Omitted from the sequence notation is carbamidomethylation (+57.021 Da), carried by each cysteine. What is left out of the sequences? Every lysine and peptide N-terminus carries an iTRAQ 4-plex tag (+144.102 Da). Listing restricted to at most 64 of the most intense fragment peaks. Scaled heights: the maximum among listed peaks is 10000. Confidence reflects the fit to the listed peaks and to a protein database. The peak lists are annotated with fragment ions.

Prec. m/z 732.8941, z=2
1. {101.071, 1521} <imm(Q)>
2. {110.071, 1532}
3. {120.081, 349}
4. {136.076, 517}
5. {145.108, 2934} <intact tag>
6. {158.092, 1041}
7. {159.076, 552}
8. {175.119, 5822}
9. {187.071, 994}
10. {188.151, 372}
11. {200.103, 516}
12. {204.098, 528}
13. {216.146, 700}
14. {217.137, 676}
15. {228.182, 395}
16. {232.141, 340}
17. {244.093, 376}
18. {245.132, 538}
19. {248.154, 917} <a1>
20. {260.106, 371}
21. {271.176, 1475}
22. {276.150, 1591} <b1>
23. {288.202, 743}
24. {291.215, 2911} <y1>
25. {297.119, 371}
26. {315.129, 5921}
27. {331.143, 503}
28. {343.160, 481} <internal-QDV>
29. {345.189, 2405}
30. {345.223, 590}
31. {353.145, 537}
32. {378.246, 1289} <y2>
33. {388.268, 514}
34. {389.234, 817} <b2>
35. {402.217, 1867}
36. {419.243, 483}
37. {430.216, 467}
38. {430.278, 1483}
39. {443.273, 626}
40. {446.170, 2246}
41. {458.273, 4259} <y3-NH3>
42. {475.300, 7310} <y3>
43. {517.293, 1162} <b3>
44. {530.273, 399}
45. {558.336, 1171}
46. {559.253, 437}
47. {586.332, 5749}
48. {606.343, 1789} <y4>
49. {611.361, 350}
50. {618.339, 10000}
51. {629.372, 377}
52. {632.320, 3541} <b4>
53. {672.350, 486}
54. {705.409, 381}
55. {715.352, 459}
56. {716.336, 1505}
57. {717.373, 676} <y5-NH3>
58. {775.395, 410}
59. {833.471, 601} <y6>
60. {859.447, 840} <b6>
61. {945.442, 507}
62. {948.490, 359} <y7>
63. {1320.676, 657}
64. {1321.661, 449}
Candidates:
  MLQDVQMPSK | very strong
Mods: only the fixed ones; Theoretical neutral mass: 1463.7720 Da; Mass error: +1.1 ppm; Intensity explained: 36%; Protein match: Dipeptidyl peptidase 4 (Dpp4, P28843); Taxon: Mus musculus; Neutral mass: 1463.774 Da; Order not fixed by the main ion series: V5-Q6

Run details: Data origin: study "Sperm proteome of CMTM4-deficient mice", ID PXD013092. The sample analysed here came from Mus musculus. Protease: trypsin. Mass spectrometer: Q Exactive.